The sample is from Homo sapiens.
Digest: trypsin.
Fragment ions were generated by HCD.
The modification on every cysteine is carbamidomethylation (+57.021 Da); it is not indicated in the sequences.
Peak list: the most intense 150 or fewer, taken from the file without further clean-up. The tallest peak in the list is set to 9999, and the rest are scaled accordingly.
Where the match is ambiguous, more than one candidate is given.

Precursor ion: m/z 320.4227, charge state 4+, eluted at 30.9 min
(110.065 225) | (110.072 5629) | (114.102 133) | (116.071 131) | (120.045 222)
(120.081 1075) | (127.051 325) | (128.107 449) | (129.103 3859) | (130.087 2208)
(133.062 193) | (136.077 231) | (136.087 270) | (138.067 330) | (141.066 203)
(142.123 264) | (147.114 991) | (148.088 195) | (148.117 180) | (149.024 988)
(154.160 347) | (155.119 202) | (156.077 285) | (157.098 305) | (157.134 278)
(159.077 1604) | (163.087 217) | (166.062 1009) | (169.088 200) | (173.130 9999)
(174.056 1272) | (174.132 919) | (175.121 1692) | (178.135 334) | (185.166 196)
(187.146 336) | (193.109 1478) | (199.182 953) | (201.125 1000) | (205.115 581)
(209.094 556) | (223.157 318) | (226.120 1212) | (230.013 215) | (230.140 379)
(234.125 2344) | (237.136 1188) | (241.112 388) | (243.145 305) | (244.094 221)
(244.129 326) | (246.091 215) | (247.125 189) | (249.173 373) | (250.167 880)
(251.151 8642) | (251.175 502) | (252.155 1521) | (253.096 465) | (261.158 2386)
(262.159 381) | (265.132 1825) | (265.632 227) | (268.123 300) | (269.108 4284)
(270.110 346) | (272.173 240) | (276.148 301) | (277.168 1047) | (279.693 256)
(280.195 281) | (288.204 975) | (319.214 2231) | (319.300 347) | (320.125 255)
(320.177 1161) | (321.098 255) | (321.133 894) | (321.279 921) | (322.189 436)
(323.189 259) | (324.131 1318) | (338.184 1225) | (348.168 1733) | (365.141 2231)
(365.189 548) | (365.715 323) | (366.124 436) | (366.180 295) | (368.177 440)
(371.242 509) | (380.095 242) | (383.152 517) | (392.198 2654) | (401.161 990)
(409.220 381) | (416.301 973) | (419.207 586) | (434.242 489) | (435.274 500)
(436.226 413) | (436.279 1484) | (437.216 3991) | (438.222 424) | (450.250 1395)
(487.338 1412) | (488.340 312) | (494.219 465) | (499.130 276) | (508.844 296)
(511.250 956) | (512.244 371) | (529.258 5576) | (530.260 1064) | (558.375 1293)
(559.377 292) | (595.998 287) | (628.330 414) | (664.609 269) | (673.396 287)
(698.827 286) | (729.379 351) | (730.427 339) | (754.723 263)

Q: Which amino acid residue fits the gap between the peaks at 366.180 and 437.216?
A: The separation is 71.036, consistent with alanine (A) at residue mass 71.037.

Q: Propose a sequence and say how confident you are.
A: IHN(+0.98)AITVHMNK (prob. 0.99)

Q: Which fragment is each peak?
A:
| m/z | ion |
|---|---|
| 147.11 | y1 |
| 261.16 | y2 |
| 392.20 | y3 |
| 529.26 | y4 |
| 265.13 | y4++ |
| 628.33 | y5 |
| 729.38 | y6 |
| 365.19 | y6++ |
| 251.15 | b2 |
| 366.18 | b3 |
| 437.22 | b4 |
| 129.10 | y1-H2O |
| 130.09 | y1-NH3 |
| 243.15 | y2-H2O |
| 244.13 | y2-NH3 |
| 511.25 | y4-H2O |
| 348.17 | b3-H2O |
| 419.21 | b4-H2O |
| 223.16 | a2 |
| 338.18 | a3 |
| 409.22 | a4 |
| 324.13 | internal-HN(+0.98)A |
| 368.18 | internal-VHM |
| 383.15 | internal-HMN |
| 110.07 | imm(H) |
| 148.12 | y1 13C |
| 252.16 | b2 13C |
| 262.16 | y2 13C |
| 265.63 | y4++ 13C |
| 438.22 | b4 13C |
| 530.26 | y4 13C |

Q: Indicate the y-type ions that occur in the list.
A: y1, y2, y3, y4, y5 and y6.

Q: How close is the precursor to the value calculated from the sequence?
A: theoretical_mz=320.4210; error=+5.2 ppm.

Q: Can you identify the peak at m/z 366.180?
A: m/z 366.180 represents b3, namely the first 3 residues (IHN), charge 1+.